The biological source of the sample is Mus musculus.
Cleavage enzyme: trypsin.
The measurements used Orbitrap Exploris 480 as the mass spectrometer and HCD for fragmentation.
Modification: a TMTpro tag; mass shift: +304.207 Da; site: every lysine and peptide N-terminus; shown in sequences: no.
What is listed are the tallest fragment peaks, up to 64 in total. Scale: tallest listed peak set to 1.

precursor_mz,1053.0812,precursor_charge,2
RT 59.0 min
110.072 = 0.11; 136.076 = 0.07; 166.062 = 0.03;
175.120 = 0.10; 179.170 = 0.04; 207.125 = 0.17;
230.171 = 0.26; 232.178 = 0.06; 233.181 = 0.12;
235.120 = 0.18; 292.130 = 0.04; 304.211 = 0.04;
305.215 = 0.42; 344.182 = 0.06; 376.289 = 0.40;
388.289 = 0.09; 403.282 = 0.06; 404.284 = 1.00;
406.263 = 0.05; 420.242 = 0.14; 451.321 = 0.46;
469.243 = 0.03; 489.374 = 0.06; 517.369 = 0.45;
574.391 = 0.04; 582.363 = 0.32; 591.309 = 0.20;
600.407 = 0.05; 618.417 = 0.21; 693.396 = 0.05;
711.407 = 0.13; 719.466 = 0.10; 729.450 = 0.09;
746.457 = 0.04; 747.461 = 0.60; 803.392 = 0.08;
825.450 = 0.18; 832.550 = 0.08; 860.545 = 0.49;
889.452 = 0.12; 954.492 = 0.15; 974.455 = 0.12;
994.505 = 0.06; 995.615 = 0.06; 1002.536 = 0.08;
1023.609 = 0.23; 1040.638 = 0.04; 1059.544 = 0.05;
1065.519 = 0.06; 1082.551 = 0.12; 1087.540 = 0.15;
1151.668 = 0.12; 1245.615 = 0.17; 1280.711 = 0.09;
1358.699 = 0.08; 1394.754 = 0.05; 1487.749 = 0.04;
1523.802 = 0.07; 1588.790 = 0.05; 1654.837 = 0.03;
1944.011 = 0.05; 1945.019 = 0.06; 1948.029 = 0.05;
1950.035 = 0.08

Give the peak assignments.
451.321: y1; 582.363: y2; 711.407: y3; 825.450: y4; 954.492: y5; 1082.551: y6; 1245.615: y7; 1358.699: y8; 1487.749: y9; 1588.790: y10; 404.284: b1; 517.369: b2; 618.417: b3; 747.461: b4; 860.545: b5; 1023.609: b6; 1151.668: b7; 1280.711: b8; 1394.754: b9; 1523.802: b10; 1654.837: b11; 693.396: y3-H2O; 1065.519: y6-NH3; 600.407: b3-H2O; 729.450: b4-H2O; 376.289: a1; 489.374: a2; 719.466: a4; 832.550: a5; 995.615: a6; 292.130: internal-YQ; 344.182: internal-ITE; 136.076: imm(Y); 305.215: cleaved tag

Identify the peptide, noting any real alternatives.
VITELYQENEMK (prob. 0.99)